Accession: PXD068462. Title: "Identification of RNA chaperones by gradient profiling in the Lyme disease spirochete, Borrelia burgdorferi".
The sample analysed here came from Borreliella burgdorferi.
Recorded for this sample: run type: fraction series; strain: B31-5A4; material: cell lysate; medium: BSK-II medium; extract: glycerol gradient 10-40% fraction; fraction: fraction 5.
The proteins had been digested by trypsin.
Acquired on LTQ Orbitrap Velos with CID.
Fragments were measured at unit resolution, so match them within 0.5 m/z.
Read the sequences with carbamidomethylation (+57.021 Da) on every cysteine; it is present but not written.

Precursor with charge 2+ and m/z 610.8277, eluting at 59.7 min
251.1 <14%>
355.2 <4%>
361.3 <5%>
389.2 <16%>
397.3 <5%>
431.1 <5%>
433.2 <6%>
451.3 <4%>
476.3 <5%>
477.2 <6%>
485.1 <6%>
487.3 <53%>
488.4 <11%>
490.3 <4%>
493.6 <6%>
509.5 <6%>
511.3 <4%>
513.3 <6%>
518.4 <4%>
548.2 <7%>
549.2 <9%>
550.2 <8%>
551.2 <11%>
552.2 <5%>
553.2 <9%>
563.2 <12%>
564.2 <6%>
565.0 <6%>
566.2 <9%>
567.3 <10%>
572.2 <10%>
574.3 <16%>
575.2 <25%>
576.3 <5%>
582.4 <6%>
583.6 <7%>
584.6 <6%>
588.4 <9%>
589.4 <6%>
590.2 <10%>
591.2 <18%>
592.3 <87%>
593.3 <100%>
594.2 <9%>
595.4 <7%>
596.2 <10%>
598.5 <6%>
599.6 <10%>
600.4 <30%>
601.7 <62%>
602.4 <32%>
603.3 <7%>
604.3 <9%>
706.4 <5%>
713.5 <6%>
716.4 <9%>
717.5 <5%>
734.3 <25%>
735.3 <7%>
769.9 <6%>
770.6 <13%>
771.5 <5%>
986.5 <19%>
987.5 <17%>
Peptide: YASEGLIPGVSK
Posterior probability: 99%
PTMs: none
Calculated monoisotopic mass: 1219.6449 Da
Precursor error: -3.3 ppm
Explained intensity: 43%
Bonds covered: 5 of 11
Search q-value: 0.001
Neutral mass: 1219.641 Da
Order not shown by the fragments: Y1-A2, S3-E4, P8-K12
What each peak is: 593.3 a6, 601.7 precursor-H2O 2+, 487.3 y5, 600.4 y6, 734.3 b7, 986.5 y10, 770.6 y8, 488.4 y5 isotope, 716.4 b7-H2O, 735.3 b7 isotope, 433.2 b4-H2O, 582.4 y6-H2O, 713.5 y7, 717.5 b7-H2O isotope, 771.5 y8 isotope, 706.4 a7, 451.3 b4, 490.3 b5-H2O